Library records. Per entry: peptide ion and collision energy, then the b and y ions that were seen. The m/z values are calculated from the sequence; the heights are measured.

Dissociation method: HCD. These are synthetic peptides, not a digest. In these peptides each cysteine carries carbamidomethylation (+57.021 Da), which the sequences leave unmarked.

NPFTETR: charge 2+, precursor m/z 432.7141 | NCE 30
175.119,28 [y1+]
212.103,5 [b2+]
276.167,47 [y2+]
327.166,1 [y5++]
359.171,6 [b3+]
375.693,37 [y6++]
405.209,27 [y3+]
506.257,100 [y4+]
653.325,64 [y5+]
750.378,9 [y6+]

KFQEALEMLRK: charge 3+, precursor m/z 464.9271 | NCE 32
147.113,19 [y1+]
208.653,2 [y3++]
267.140,6 [b4++]
274.173,18 [y4++]
276.171,6 [b2+]
302.658,2 [b5++]
303.214,11 [y2+]
338.694,5 [y5++]
359.200,3 [b6++]
395.236,7 [y6++]
404.229,8 [b3+]
416.298,35 [y3+]
430.755,3 [y7++]
495.276,3 [y8++]
533.272,29 [b4+]
547.338,81 [y4+]
559.305,7 [y9++]
604.309,53 [b5+]
623.834,3 [b10++]
632.840,16 [y10++]
676.381,100 [y5+]
717.393,19 [b6+]
789.465,27 [y6+]
846.436,7 [b7+]
860.502,12 [y7+]
989.545,16 [y8+]

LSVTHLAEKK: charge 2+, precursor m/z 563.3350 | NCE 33
147.113,79 [y1+]
201.123,59 [b2+]
275.208,53 [y2+]
363.219,13 [y6++]
401.239,8 [b4+]
404.250,8 [y3+]
413.743,32 [y7++]
463.277,48 [y8++]
475.287,28 [y4+]
506.793,100 [y9++]
588.372,28 [y5+]
722.420,12 [b7+]
725.430,47 [y6+]
826.478,54 [y7+]
851.462,34 [b8+]
925.547,24 [y8+]
979.557,12 [b9+]
1012.579,17 [y9+]

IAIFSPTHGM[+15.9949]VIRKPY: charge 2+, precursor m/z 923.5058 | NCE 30
182.081,1 [y1+]
185.128,13 [b2+]
279.134,100 [y2+]
298.213,12 [b3+]
407.229,4 [y3+]
445.281,2 [b4+]
532.313,2 [b5+]
558.803,4 [y9++]
563.330,7 [y4+]
657.853,19 [y11++]
676.414,2 [y5+]
701.369,11 [y12++]
720.395,2 [b13++]
774.903,14 [y13++]
784.443,14 [b14++]
831.445,8 [y14++]
832.969,3 [b15++]
866.964,5 [y15++]
867.472,5 [b8+]
922.518,2 [y7+]
979.539,6 [y8+]
1116.598,4 [y9+]
1217.646,3 [y10+]
1314.699,14 [y11+]
1401.731,5 [y12+]
1548.799,4 [y13+]

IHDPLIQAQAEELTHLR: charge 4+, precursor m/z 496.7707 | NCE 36
175.119,26 [y1+]
213.135,4 [y3++]
251.150,50 [b2+]
263.658,6 [y4++]
288.203,19 [y2+]
320.200,4 [y5++]
366.177,74 [b3+]
384.722,6 [y6++]
409.232,3 [b7++]
425.262,36 [y3+]
449.243,4 [y7++]
463.230,34 [b4+]
484.762,14 [y8++]
526.310,58 [y4+]
548.791,2 [y9++]
576.314,100 [b5+]
584.309,6 [y10++]
639.394,37 [y5+]
689.398,26 [b6+]
768.436,49 [y6+]
817.457,5 [b7+]
897.479,44 [y7+]
968.516,58 [y8+]
1096.575,10 [y9+]
1167.612,4 [y10+]

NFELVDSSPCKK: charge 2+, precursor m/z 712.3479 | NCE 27
147.113,10 [y1+]
262.119,82 [b2+]
391.161,88 [b3+]
435.238,3 [y3+]
460.729,3 [y8++]
504.245,45 [b4+]
517.271,8 [y9++]
532.291,26 [y4+]
581.792,31 [y10++]
603.314,19 [b5+]
619.323,10 [y5+]
655.326,25 [y11++]
706.355,44 [y6+]
718.341,10 [b6+]
821.382,100 [y7+]
920.451,94 [y8+]
1033.535,65 [y9+]
1162.577,62 [y10+]

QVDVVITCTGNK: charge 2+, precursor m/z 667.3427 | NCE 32
147.113,8 [y1+]
228.134,26 [b2+]
261.156,10 [y2+]
318.177,19 [y3+]
343.161,27 [b3+]
419.225,27 [y4+]
442.230,14 [b4+]
541.298,5 [b5+]
579.255,33 [y5+]
680.303,90 [y6+]
793.387,100 [y7+]
892.456,74 [y8+]
991.524,15 [y9+]
1106.551,55 [y10+]
1187.573,1 [b11+]
1205.620,4 [y11+]

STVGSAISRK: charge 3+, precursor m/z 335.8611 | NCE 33
147.113,22 [y1+]
189.087,18 [b2+]
252.169,7 [y4++]
287.687,12 [y5++]
303.214,5 [y2+]
331.203,12 [y6++]
345.177,2 [b4+]
359.714,17 [y7++]
390.246,87 [y3+]
409.248,2 [y8++]
503.330,66 [y4+]
574.367,41 [y5+]
661.399,29 [y6+]
718.421,100 [y7+]

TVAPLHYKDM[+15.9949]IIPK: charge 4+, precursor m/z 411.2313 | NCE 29
147.113,12 [y1+]
201.123,18 [b2+]
244.166,51 [y2+]
272.160,2 [b3+]
357.250,5 [y3+]
369.213,1 [b4+]
387.543,9 [y9+++]
425.237,7 [y10+++]
430.749,3 [y7++]
457.588,100 [y11+++]
481.267,96 [y12+++]
512.281,12 [y8++]
580.810,37 [y9++]
617.369,3 [y5+]
637.352,17 [y10++]
685.879,35 [y11++]
721.397,7 [y12++]
732.396,4 [y6+]
860.491,3 [y7+]
1023.554,3 [y8+]
1160.613,1 [y9+]

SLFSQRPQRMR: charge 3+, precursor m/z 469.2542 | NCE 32
175.119,9 [y1+]
201.123,14 [b2+]
306.159,1 [y2+]
344.190,3 [y5++]
348.192,1 [b3+]
422.240,1 [y6++]
462.261,1 [y3+]
486.269,4 [y7++]
529.785,31 [y8++]
550.802,3 [b9++]
590.319,1 [y4+]
603.320,100 [y9++]
616.322,1 [b10++]
659.862,5 [y10++]
687.372,3 [y5+]
719.383,1 [b6+]